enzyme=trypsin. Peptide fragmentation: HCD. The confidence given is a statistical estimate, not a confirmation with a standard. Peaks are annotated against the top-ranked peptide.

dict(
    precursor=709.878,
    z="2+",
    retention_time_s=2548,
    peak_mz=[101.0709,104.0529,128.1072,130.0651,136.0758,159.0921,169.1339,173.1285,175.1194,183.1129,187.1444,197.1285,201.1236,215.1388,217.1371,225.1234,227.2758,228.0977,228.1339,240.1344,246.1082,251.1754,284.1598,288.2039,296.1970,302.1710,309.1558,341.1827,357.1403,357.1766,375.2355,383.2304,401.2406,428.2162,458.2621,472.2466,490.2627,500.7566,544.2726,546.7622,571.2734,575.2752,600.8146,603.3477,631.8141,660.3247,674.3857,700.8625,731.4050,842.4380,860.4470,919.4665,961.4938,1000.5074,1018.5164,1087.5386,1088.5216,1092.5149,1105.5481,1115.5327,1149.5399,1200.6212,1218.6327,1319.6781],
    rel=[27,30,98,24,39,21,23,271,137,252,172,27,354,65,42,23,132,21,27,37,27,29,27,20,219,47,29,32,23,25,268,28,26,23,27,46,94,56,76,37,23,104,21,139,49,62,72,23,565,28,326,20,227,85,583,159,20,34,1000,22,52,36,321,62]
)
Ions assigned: y1 at 175.1194, y2 at 288.2039, y3 at 375.2355, y4 at 490.2627, y5 at 603.3477, y6 at 674.3857, y7 at 731.4050, y8 at 860.4470, y9 at 961.4938, y10 at 1018.5164, y11 at 1105.5481, y12 at 1218.6327, y13 at 1319.6781, b2 at 201.1236, b4 at 401.2406, b5 at 458.2621, y4-H2O at 472.2466, y8-H2O at 842.4380, y10-H2O at 1000.5074, y10-H2O 2+ at 500.7566, y11-H2O at 1087.5386, y11-NH3 at 1088.5216, y11-H2O 2+ at 544.2726, y12-H2O at 1200.6212, y12-H2O 2+ at 600.8146, b2-H2O at 183.1129, b3-H2O at 296.1970, b4-H2O at 383.2304, a2 at 173.1285, int TL-CO at 187.1444, int TL-H2O at 197.1285, int TL at 215.1388, int SGT-H2O at 228.0977, int SGT at 246.1082, int TLS-H2O at 284.1598, int TLS at 302.1710, int GALD at 357.1766
Call: VTLSGTEGALDSLR [99%]
Mods: none
Monoisotopic mass: 1417.7413 Da
Intensity explained: 85%
Bond coverage: 13 of 13
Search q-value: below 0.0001
Measured neutral mass: 1417.741 Da
Residues the ladder does not order: none